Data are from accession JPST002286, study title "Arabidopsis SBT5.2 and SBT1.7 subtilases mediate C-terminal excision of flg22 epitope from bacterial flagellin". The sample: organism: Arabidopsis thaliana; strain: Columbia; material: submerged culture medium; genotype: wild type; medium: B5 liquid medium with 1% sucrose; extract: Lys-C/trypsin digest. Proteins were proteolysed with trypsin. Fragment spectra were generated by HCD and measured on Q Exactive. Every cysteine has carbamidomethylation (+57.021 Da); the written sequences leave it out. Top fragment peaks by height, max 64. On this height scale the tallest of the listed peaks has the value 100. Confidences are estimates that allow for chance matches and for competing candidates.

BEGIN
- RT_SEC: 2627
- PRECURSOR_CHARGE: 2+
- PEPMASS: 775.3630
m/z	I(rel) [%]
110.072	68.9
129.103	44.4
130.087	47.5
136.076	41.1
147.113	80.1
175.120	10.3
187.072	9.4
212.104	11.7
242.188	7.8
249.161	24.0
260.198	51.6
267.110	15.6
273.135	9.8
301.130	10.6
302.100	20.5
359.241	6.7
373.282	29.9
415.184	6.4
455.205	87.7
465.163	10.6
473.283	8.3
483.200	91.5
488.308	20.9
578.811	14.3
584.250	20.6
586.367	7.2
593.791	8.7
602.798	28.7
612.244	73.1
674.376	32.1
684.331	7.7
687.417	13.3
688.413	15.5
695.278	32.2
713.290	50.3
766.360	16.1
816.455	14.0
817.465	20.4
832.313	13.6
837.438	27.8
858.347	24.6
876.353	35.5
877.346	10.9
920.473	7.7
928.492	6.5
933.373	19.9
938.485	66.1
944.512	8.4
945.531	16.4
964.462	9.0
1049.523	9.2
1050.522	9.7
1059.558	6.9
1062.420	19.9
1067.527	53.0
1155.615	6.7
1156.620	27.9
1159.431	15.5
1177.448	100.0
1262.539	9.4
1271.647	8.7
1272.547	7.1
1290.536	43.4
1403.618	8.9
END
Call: (-17.03)-QAYHETYGEDLLK - almost certain, 99%
Mods: cyclisation to pyroglutamate on the N-terminus | Elemental formula: C70H100N16O24 | Mass error: +1.2 ppm | Share of listed intensity explained: 84% | Cleavages seen: 11 of 12 | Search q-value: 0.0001 | Order not fixed by the main ion series: Q1-A2
Peak identities: 1177.448 -> b10, 483.200 -> b4, 455.205 -> a4, 147.113 -> y1, 612.244 -> b5, 110.072 -> Imm-H, 938.485 -> y8, 1067.527 -> y9, 260.198 -> y2, 713.290 -> b6, 130.087 -> y1-NH3, 129.103 -> y1-H2O, 1290.536 -> b11, 136.076 -> Imm-Y, 876.353 -> b7, 695.278 -> b6-H2O, 674.376 -> y6, 373.282 -> y3, 602.798 -> y10^2+, 837.438 -> y7, 858.347 -> b7-H2O, 488.308 -> y4, 584.250 -> a5, 302.100 -> internal GED, 1062.420 -> b9, 933.373 -> b8, 766.360 -> prec-H2O^2+, 267.110 -> internal HE, 1159.431 -> b10-H2O, 301.130 -> internal YH, 465.163 -> internal YGED, 273.135 -> internal YH-CO, 1050.522 -> y9-H2O M+1, 187.072 -> internal GE, 1262.539 -> a11, 1049.523 -> y9-H2O, 1403.618 -> b12, 593.791 -> y10-H2O^2+, 242.188 -> y2-H2O, 684.331 -> y11^2+, 920.473 -> y8-H2O, 415.184 -> internal GEDL
Probably mixed in: LYDPNQETLNALR [z=2] - 175.120 -> y1, 359.241 -> y3, 473.283 -> y4, 586.367 -> y5, 687.417 -> y6, 816.455 -> y7, 1155.615 -> y10